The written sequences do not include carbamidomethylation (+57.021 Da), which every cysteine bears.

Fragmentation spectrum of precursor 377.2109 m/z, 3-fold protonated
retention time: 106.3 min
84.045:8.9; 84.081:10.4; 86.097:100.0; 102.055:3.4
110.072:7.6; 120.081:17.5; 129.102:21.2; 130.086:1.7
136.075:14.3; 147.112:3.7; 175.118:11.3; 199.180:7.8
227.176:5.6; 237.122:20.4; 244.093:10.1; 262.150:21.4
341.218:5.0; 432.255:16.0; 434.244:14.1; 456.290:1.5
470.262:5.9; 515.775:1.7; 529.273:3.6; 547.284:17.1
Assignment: IINEIDGISR
Conf.: 99%
Modified residues: none; Molecular formula: C48H84N14O17; Calculated monoisotopic mass: 1128.6139 Da; Source protein: GMP synthase [glutamine-hydrolyzing] (guaA, Q88P21); Residues: 500-509; Organism: Pseudomonas putida; Order not fixed by the main ion series: G7-I8
Peak identities: 175.118 = y1 +R; 262.150 = y2 +S; 432.255 = y4 +GI; 547.284 = y5 +D; 227.176 = b2 +II; 341.218 = b3 +N; 470.262 = b4 +E; 529.273 = y5-H2O; 199.180 = a2; 244.093 = int. NE; 84.045 = immonium E-H2O; 86.097 = immonium L/I; 102.055 = immonium E

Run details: The material is from Pseudomonas putida KT2440. Sample conditions: strain: PaW85 (KT2440 isogenic); material: whole cells; genotype: truA deletion; medium: M9 glucose + casamino acids; time: mid-log phase. Proteins were cut into peptides with trypsin. For these measurements the instrument was LTQ Orbitrap XL.